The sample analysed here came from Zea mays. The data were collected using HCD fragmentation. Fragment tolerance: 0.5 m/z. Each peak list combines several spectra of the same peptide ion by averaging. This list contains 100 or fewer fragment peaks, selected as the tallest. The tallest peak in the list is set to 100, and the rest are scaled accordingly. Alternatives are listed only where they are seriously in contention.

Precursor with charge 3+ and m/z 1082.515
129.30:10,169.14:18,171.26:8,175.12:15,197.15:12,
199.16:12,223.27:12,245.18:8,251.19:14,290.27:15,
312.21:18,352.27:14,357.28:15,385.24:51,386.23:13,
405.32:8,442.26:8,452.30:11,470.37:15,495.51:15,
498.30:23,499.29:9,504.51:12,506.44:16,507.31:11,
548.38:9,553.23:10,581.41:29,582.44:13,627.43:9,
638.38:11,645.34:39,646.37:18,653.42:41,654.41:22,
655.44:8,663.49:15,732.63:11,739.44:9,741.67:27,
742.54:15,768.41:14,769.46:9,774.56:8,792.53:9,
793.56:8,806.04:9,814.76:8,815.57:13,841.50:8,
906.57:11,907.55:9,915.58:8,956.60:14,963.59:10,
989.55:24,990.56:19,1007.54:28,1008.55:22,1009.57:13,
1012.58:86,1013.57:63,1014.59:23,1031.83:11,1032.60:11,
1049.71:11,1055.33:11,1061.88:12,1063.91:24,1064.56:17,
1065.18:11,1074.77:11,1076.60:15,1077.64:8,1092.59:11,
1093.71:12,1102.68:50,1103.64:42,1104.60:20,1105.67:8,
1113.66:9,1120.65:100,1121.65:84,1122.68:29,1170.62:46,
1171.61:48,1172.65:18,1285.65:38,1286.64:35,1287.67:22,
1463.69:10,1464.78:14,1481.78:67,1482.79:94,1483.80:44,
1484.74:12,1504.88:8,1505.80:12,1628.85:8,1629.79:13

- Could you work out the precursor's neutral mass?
  Evaluating 3 × (m/z − 1.00728) gives 3244.523 Da.

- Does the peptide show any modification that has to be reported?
  Yes, specifically oxidation on M16.

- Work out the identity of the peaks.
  {"175.12": "y1 +R", "405.32": "y3 +TE", "506.44": "y4 +T", "653.42": "y5 +F", "768.41": "y6 +D", "915.58": "y7 +F", "1012.58": "y8 +P", "1113.66": "y9 +T", "1170.62": "y10 +G", "1285.65": "y11 +D", "1481.78": "y13 +PV", "741.67": "y13^2", "1628.85": "y14 +M[Oxidation]", "1063.91": "y19^2", "251.19": "b2 +HI", "352.27": "b3 +T", "548.38": "b5 +PV", "663.49": "b6 +D", "792.53": "b7 +E", "906.57": "b8 +N", "1007.54": "b9 +T", "504.51": "b9^2", "1120.65": "b10 +I", "1504.88": "b14", "1464.78": "y13-NH3", "645.34": "b6-H2O", "989.55": "b9-H2O", "1102.68": "b10-H2O", "223.27": "a2", "1076.60": "p-H2O^3", "646.37": "b6-H2O iso1", "654.41": "y5 iso1", "1008.55": "b9 iso1", "1013.57": "y8 iso1", "1103.64": "b10-H2O iso1", "1121.65": "b10 iso1", "1286.64": "y11 iso1"}

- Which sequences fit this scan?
  HITPVDENTIPTGEIM[Oxidation]PVDGTPFDFTTER
Confidence in the match: firm

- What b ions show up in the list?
  b2, b3, b5, b6, b7, b8, b9, b10 and b14.

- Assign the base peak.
  The ion b10 accounts for m/z 1120.65: the first 10 residues (HITPVDENTI), charge 1+.